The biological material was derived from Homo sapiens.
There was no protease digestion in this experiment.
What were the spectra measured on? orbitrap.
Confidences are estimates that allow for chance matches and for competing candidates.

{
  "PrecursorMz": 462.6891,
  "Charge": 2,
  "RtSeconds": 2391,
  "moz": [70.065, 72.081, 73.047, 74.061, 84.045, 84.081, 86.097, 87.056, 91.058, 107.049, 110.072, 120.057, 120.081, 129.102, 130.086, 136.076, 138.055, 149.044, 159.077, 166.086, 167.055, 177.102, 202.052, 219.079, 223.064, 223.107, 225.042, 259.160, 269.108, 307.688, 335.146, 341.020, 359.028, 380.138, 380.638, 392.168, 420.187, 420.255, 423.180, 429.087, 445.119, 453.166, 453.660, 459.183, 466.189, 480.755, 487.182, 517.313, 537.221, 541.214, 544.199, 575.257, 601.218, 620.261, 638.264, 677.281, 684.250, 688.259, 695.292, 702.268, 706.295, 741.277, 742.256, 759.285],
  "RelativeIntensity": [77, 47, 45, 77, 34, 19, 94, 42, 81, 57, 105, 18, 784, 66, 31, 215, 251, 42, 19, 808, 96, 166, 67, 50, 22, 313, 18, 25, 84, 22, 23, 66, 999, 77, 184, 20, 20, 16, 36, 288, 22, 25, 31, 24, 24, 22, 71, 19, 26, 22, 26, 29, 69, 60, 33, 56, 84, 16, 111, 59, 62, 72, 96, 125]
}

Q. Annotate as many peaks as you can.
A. 74.061 Imm-T, 110.072 Imm-H, 120.081 Imm-F, 159.077 int GT, 166.086 y(1), 219.079 b(2), 223.107 y(2), 269.108 int MH, 420.187 y(5)-H2O, 423.180 b(4)-CH4SO, 459.183 a(4), 487.182 b(4), 537.221 b(6)-CH4SO, 544.199 b(5), 575.257 y(6), 601.218 b(6), 684.250 b(7)-H2O, 695.292 b(8)-CH4SO, 702.268 b(7), 706.295 y(7), 741.277 b(8)-H2O, 759.285 b(8)

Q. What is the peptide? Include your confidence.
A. {"AM(ox)MHGGTGF": "99%"}

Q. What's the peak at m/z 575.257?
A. The identity of the m/z 575.257 peak is y(6): the last 6 residues (HGGTGF), charge 1+.

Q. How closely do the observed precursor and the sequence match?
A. Since the calculated m/z is 462.6888, the error works out to +0.7 ppm.